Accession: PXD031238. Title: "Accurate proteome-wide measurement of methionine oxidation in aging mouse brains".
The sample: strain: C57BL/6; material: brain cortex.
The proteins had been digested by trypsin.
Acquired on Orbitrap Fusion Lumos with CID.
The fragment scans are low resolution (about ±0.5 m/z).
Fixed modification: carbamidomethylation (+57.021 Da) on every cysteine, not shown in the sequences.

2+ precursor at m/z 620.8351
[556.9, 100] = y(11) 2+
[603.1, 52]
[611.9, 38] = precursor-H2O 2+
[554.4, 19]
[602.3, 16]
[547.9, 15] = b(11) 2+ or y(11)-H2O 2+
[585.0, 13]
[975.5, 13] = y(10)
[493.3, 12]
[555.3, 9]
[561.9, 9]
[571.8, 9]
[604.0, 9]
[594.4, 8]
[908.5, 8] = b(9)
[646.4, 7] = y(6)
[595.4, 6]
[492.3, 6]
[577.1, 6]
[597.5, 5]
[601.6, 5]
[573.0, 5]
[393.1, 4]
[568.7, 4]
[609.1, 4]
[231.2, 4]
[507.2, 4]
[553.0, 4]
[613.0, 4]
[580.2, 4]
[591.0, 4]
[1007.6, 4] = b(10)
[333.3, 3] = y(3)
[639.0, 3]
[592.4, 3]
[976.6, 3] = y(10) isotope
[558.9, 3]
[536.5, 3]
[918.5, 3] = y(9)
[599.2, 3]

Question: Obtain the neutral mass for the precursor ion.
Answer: The neutral mass is 1239.656 Da, from (m/z − 1.00728) × 2.

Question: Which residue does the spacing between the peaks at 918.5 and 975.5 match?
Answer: A residue mass of 57.0, that of glycine (G), matches the observed gap of 57.0.

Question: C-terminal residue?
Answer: Lysine, i.e. K.

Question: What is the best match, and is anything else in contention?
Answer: KHGGSKPTDVSK
Assignment confidence: firm, 99%
Other contenders: n/a

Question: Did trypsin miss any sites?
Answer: No cut occurred after K1, so the count is 1.